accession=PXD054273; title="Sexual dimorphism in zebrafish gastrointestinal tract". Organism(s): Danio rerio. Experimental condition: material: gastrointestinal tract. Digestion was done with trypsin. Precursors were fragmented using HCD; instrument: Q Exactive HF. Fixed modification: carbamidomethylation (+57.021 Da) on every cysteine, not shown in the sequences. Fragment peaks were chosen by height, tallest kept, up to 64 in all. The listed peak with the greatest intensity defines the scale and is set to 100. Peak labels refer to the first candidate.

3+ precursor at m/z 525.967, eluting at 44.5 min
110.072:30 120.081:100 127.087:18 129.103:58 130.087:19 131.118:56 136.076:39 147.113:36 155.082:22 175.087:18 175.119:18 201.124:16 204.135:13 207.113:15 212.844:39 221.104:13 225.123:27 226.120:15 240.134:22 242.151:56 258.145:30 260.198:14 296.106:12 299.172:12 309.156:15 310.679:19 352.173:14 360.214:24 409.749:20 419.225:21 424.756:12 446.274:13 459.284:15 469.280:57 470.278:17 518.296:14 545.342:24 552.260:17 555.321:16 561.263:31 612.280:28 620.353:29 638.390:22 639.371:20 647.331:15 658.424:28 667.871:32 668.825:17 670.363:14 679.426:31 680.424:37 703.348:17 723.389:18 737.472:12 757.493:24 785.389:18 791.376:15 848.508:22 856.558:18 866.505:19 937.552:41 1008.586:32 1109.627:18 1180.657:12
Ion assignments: [(147.113, "y1 +K"), (260.198, "y2 +L"), (638.390, "y5 +HQI"), (737.472, "y6 +V"), (866.505, "y7 +E"), (937.552, "y8 +A"), (469.280, "y8^2"), (1008.586, "y9 +A"), (1109.627, "y10 +T"), (555.321, "y10^2"), (1180.657, "y11 +A"), (639.371, "y12^2 +P"), (667.871, "y13^2 +G"), (242.151, "b2 +LQ"), (299.172, "b3 +G"), (129.103, "y1-18"), (130.087, "y1-17"), (848.508, "y7-18"), (424.756, "y7-18^2"), (723.389, "y14-17^2"), (225.123, "b2-17"), (226.120, "internal-GPA"), (110.072, "H immonium")]
Suggested sequence: LQGPATAAEVHQILK
Match probability: 99%
Chemical formula: C70H118N20O21
Calculated mass: 1574.8780 Da
Explained intensity: 38%
Protein: Glycerol-3-phosphate dehydrogenase [NAD(+)] (gpd1b, Q7T1E0)
Location: 298-312
Protein's organism: Danio rerio
Residues the ladder does not order: L1-Q2, H11-I13